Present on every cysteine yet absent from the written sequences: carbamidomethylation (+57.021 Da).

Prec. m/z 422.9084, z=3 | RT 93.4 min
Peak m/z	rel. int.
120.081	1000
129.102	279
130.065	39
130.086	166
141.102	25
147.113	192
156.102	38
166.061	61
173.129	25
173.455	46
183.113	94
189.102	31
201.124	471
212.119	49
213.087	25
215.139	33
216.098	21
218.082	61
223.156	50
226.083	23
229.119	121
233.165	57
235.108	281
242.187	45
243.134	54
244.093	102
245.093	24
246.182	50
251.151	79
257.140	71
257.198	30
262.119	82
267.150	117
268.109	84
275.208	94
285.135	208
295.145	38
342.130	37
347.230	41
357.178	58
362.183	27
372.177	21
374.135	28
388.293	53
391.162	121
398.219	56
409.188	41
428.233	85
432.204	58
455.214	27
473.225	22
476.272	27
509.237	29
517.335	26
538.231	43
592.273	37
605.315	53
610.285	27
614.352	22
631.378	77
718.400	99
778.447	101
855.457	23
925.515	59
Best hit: LDIFFNELKK
Confidence in the match: firm
Also possible: none close
Mods: none; Formula: C61H95N13O16; Monoisotopic mass: 1265.7020 Da; Mass error: +1.1 ppm; Explained intensity: 62%; Bond coverage: 8 of 9; Observed mass: 1265.703 Da; Residues the ladder does not order: L1-D2
Peak assignments: imm(F) (120.081) | y1-H2O (129.102) | y1-NH3 (130.086) | y1 (147.113) | a2 (201.124) | EL-CO internal (215.139) | NE-CO internal (216.098) | NE-H2O internal (226.083) | b2 (229.119) | LK internal (242.187) | EL internal (243.134) | NE internal (244.093) | y2-H2O (257.198) | FN internal (262.119) | FF-CO internal (267.150) | y2 (275.208) | FF internal (295.145) | NEL internal (357.178) | y3 (388.293) | FNE internal (391.162) | FFN internal (409.188) | y4 (517.335) | FFNE internal (538.231) | y5-NH3 (614.352) | y5 (631.378) | y6 (778.447) | y7 (925.515)

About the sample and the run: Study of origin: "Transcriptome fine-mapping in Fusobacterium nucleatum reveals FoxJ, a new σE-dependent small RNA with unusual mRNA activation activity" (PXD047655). Taxonomy: Fusobacterium nucleatum subsp. nucleatum ATCC 23726. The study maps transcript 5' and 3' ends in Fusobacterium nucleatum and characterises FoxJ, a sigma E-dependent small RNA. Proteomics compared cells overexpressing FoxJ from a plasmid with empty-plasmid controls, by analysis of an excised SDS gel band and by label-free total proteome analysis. Conditions of this sample: strain: ATCC 23726; material: cells; genome: NZ_CP028109.1. Proteins were proteolysed with trypsin. The measurements used Orbitrap Fusion as the mass spectrometer and HCD for fragmentation.